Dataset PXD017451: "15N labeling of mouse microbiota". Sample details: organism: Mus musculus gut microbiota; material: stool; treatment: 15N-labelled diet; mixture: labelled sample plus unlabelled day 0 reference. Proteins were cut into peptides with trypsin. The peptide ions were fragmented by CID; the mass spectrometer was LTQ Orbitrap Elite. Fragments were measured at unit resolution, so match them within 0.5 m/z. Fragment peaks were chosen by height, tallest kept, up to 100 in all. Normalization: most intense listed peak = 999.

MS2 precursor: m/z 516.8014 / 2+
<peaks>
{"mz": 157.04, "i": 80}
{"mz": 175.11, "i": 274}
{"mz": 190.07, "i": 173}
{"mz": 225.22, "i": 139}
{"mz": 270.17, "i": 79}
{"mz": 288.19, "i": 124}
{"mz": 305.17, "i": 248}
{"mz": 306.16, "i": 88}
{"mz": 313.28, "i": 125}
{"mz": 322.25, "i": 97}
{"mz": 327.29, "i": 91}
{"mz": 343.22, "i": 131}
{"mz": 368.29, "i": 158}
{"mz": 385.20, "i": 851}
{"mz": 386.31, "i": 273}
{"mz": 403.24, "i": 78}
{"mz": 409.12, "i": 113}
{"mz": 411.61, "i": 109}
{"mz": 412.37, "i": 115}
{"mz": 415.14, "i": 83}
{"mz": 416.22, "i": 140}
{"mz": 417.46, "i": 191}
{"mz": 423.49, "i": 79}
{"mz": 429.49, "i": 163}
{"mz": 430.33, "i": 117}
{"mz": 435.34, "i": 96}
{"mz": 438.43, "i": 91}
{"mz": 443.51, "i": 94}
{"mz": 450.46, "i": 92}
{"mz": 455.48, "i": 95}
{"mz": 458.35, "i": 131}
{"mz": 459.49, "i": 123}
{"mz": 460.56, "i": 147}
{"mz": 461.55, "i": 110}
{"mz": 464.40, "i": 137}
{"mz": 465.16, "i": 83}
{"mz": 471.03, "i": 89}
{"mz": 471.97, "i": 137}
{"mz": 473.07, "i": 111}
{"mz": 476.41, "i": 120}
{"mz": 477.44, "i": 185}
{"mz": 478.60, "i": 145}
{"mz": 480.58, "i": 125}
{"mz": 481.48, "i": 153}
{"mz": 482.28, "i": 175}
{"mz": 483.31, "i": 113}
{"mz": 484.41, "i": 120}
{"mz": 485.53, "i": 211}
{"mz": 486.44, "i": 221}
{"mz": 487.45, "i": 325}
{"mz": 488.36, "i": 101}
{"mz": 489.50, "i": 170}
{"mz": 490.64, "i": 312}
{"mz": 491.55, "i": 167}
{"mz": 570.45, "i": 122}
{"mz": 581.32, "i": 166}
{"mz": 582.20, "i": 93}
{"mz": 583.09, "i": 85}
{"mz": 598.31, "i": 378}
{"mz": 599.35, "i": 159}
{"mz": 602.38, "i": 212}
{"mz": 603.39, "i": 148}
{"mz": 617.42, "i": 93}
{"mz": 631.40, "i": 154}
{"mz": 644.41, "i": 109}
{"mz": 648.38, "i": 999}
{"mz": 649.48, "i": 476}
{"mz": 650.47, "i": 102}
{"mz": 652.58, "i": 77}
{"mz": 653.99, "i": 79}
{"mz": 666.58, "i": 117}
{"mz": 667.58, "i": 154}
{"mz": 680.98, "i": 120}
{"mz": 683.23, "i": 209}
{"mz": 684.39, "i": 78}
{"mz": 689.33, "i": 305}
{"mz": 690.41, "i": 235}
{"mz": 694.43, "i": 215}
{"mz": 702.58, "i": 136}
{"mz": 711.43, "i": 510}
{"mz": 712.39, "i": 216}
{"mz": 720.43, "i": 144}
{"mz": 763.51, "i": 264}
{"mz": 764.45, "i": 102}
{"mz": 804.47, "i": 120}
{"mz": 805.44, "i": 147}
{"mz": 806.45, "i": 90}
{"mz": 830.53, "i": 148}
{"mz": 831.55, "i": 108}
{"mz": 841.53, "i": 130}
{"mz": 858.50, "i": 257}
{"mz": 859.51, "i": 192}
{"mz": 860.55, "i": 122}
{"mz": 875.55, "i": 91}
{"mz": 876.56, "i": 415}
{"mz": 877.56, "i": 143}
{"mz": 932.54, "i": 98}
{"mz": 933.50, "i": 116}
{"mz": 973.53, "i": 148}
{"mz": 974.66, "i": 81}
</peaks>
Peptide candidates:
#1 RLDNVIFR 0.50
#2 RLDNVLFR 0.50
Precursor neutral mass: 1031.588 Da
Annotated peaks, taking the likeliest candidate:
  648.38 y5
  385.20 b3
  711.43 b6
  649.48 y5 isotope
  876.56 y7
  598.31 b5
  175.11 y1
  386.31 b3 isotope
  763.51 y6
  858.50 b7
  305.17 y2-NH3
  712.39 b6 isotope
  694.43 b6-NH3
  482.28 b4-NH3
  581.32 b5-NH3
  599.35 b5 isotope
  368.29 b3-NH3
  631.40 y5-NH3
  877.56 y7 isotope
  764.45 y6 isotope
  322.25 y2
  435.34 y3
  157.04 y1-H2O
  270.17 b2